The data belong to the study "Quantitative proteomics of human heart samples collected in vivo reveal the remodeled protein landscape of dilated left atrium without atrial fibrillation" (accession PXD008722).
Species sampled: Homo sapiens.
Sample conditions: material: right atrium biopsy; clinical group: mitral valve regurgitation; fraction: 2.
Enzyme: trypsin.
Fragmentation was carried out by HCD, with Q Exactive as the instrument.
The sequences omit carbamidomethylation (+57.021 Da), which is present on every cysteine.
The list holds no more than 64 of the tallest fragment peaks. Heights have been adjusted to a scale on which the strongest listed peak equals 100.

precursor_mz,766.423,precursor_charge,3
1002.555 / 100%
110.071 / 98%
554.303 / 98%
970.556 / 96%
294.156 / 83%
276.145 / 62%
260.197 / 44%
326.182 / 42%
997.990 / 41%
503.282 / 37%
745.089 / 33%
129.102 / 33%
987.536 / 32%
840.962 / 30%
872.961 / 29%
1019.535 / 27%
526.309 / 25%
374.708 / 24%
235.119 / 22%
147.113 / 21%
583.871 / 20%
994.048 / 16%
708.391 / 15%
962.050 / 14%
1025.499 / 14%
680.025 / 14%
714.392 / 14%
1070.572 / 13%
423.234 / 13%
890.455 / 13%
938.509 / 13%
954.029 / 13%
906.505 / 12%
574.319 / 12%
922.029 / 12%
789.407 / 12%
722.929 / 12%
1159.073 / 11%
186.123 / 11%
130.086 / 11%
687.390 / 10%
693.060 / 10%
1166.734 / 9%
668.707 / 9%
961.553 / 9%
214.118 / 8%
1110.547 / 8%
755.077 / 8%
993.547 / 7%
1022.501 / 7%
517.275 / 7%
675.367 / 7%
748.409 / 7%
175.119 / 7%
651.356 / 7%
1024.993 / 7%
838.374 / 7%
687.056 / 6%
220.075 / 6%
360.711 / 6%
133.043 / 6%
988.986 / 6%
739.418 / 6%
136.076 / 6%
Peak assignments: 147.113 (y1 +K) | 260.197 (y2 +L) | 1166.734 (y10) | 583.871 (y10^2) | 954.029 (y16^2) | 1002.555 (y17^2 +P) | 668.707 (y17^3) | 714.392 (y18^3 +H) | 294.156 (b3 +GVH) | 1019.535 (b18^2) | 130.086 (y1-NH3) | 922.029 (y16-CH4SO^2) | 970.556 (y17-CH4SO^2) | 993.547 (y17-H2O^2) | 994.048 (y17-NH3^2) | 276.145 (b3-H2O) | 129.102 (a2) | 745.089 (precursor-CH4SO^3) | 110.071 (immonium H)
Top hit: GVHPHIVEM(+15.99)DRRPGIIVDLK (probable, 90%)
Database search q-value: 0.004
Protein: Nebulette (NEBL, O76041)
Species: Homo sapiens
Observed mass: 2296.247 Da
Residues whose order the peaks leave open: G1-V2, H5-D10, R11-D18